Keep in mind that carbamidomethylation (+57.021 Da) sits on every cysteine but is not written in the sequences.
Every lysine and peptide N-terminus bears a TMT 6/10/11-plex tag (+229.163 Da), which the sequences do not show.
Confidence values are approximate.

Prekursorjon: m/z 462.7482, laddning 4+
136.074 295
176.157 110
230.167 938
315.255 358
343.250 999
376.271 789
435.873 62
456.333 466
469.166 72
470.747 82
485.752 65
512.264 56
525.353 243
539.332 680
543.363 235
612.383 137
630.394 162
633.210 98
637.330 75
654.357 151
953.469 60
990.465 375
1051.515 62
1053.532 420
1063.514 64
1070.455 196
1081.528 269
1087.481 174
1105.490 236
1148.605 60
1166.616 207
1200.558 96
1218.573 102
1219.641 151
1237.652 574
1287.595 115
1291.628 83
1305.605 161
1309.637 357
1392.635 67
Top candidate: ILSSLDGQIDYK + a calcium ion in place of two protons (+37.947 Da) (site open)
Match confidence: fairly confident
Explained peaks: 343.250 = b1 | 230.167 = whole tag | 376.271 = y1 | 539.332 = y2 | 456.333 = b2 | 1053.532 = a8 | 315.255 = a1 | 1309.637 = b10 | 136.074 = immonium Y | 1081.528 = b8 | 525.353 = b3-H2O | 1105.490 = y7 | 543.363 = b3 | 1087.481 = y7-H2O | 630.394 = b4 | 1305.605 = y9 | 654.357 = y3 | 612.383 = b4-H2O | 1287.595 = y9-H2O | 1218.573 = y8 | 1200.558 = y8-H2O | 1291.628 = b10-H2O | 637.330 = y3-NH3 | 1392.635 = y10 | 1063.514 = b8-H2O | 953.469 = b7

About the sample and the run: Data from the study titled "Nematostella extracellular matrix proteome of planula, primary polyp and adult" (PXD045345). Taxon: Nematostella vectensis. Mesoglea decellularized with N-lauryl-sarcosinate and water washes; proteins solubilized in 1 M DTT at 90 °C, TCA precipitated, SP3 trypsin digestion, TMT10plex labelling pooled as TMT9plex, offline high pH RP fractionation, LC-MS/MS on Q Exactive. Experimental condition: material: decellularized mesoglea (extracellular matrix). Proteins were subjected to digestion with trypsin. Instrument: Q Exactive.